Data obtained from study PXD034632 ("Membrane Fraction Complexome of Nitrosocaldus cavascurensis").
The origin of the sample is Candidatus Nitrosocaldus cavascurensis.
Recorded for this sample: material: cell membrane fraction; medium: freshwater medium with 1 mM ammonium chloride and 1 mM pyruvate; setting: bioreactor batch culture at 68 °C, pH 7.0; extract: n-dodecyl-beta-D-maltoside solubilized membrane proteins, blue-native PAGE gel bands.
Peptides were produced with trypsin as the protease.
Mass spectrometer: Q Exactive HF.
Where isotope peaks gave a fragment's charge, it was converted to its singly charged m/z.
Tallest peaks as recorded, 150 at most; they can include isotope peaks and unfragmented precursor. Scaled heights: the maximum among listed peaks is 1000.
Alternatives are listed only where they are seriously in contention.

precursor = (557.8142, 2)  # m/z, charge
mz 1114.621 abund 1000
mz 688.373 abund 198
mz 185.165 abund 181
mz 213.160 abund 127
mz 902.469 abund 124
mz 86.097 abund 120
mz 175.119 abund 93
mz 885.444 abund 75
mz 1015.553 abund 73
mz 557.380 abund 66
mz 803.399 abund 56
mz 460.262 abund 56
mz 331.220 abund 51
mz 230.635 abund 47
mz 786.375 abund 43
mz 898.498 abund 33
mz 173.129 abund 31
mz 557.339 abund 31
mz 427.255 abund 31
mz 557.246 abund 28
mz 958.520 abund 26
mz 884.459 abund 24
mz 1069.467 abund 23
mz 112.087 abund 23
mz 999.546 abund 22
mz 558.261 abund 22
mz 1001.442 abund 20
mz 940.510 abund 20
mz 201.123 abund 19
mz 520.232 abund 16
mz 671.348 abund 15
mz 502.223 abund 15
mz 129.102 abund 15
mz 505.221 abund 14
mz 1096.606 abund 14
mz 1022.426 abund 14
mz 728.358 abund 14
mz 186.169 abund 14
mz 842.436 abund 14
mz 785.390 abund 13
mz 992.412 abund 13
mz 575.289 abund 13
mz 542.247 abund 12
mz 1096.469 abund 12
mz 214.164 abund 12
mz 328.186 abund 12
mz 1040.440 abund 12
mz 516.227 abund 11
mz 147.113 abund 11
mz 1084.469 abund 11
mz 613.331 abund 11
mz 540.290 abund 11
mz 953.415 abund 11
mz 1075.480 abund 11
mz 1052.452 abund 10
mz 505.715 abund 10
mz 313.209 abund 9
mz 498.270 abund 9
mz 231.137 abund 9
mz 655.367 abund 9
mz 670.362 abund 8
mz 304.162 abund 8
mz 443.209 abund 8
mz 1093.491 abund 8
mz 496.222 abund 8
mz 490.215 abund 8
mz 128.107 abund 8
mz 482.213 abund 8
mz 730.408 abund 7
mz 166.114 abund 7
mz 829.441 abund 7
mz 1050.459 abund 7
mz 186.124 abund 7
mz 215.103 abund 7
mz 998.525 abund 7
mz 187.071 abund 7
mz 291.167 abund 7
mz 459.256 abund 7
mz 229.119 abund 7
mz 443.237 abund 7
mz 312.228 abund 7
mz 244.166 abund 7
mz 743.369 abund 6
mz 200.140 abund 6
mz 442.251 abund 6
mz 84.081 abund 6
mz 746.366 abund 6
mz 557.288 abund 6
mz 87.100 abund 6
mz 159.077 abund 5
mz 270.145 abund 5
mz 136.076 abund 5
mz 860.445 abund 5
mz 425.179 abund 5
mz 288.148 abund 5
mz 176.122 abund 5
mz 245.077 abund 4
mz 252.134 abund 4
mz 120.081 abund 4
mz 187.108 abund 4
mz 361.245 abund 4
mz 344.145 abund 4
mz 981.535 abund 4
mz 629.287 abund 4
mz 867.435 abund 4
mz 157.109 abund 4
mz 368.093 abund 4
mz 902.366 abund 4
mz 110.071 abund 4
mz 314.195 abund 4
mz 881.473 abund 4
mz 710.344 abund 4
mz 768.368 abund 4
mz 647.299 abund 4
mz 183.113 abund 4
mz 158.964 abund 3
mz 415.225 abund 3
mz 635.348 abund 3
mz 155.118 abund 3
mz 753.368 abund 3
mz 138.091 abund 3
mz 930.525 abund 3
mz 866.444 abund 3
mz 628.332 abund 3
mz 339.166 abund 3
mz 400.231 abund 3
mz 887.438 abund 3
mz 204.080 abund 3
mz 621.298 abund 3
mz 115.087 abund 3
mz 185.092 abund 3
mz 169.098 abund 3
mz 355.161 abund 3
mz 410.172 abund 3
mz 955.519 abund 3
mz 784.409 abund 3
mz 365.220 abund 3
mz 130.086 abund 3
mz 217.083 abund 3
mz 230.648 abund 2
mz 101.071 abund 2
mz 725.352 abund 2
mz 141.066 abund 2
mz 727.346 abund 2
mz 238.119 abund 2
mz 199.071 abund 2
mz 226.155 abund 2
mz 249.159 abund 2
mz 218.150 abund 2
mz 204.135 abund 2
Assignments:
  86.097 imm L/I
  87.100 imm L/I 13C
  112.087 imm R-NH3
  157.109 y1-H2O
  175.119 y1
  176.122 y1 13C
  185.165 a2
  186.169 a2 13C
  187.108 internal VD-CO
  201.123 internal DI-CO
  213.160 b2
  214.164 b2 13C
  215.103 internal VD
  217.083 internal DE-CO
  229.119 internal DI
  245.077 internal DE
  288.148 y4(2+)
  312.228 b3
  313.209 y2-H2O
  314.195 y2-NH3
  328.186 internal IVD
  331.220 y2
  344.145 internal DID
  427.255 b4
  442.251 y3-H2O
  443.237 y3-NH3
  460.262 y3
  575.289 y4
  655.367 b6
  670.362 y5-H2O
  671.348 y5-NH3
  688.373 y5
  784.409 b7
  785.390 y6-H2O
  786.375 y6-NH3
  803.399 y6
  884.459 y7-H2O
  885.444 y7-NH3
  902.469 y7
  940.510 b8
  998.525 y8-NH3
  1015.553 y8
  1114.621 p
Potential peptides:
* VIVDIDERR (firm)
PTMs: none
Chemical formula: C47H83N15O16
Mass error: -0.3 ppm
Explained intensity: 72%
Cleavages seen: 8 of 8
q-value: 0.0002
From protein: Blue (type 1) copper domain-containing protein (NCAV_0833, A0A2K5AQU3)
Location: 206-214
Protein's organism: Candidatus Nitrosocaldus